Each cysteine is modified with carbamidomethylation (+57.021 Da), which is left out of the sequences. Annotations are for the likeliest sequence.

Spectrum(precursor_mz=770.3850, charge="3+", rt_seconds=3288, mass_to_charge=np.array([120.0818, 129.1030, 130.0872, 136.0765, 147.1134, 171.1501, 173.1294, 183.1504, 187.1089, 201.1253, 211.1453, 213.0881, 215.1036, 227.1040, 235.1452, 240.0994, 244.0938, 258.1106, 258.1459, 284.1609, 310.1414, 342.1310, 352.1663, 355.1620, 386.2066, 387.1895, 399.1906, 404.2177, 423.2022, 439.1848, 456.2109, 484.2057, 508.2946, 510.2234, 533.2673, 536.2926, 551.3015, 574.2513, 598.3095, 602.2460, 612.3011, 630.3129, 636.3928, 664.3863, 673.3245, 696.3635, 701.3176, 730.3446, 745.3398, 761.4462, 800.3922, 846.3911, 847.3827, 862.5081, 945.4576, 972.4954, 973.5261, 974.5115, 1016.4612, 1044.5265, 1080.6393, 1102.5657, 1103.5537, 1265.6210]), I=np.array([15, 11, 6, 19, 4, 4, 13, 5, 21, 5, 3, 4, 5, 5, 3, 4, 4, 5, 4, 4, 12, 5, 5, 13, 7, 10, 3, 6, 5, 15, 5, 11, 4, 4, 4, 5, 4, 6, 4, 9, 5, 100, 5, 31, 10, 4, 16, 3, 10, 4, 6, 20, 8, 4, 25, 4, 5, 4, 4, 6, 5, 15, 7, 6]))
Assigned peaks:
147.1134: y1 +K
404.2177: y3 +QE
630.3129: y5 +PE
745.3398: y6 +D
846.3911: y7 +T
945.4576: y8 +V
1044.5265: y9 +V
551.3015: b5
664.3863: b6 +L
761.4462: b7 +P
973.5261: b9 +PD
1102.5657: b10 +E
1265.6210: b11 +Y
129.1030: y1-H2O
130.0872: y1-NH3
258.1459: y2-H2O
386.2066: y3-H2O
387.1895: y3-NH3
612.3011: y5-H2O
636.3928: a6
173.1294: internal-VT-CO
183.1504: internal-LP-CO
201.1253: internal-VT
211.1453: internal-LP
213.0881: internal-PD
227.1040: internal-PE
240.0994: internal-EQ-H2O
258.1106: internal-EQ
310.1414: internal-PPD
342.1310: internal-PDE
352.1663: internal-GFF
355.1620: internal-PEQ
423.2022: internal-AGFF
439.1848: internal-PPDE
484.2057: internal-PEQE
602.2460: internal-PPDEY
701.3176: internal-PPDEYV
120.0818: F immonium
136.0765: Y immonium
Plausible peptides: {"KAGFFLPPDEYVVTDPEQEK": "99%"}
Theoretical neutral mass: 2308.1263 Da; Precursor mass error: +3.0 ppm; Protein: Mediator of DNA damage checkpoint protein 1 (MDC1, Q14676); Protein positions: 1958-1977; Protein's organism: Homo sapiens; Order taken from the database: K1-F5, P8-D9, P16-E17, Q18-E19

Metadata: The material is from Homo sapiens. The digesting enzyme was trypsin. Tandem mass spectra were obtained by HCD.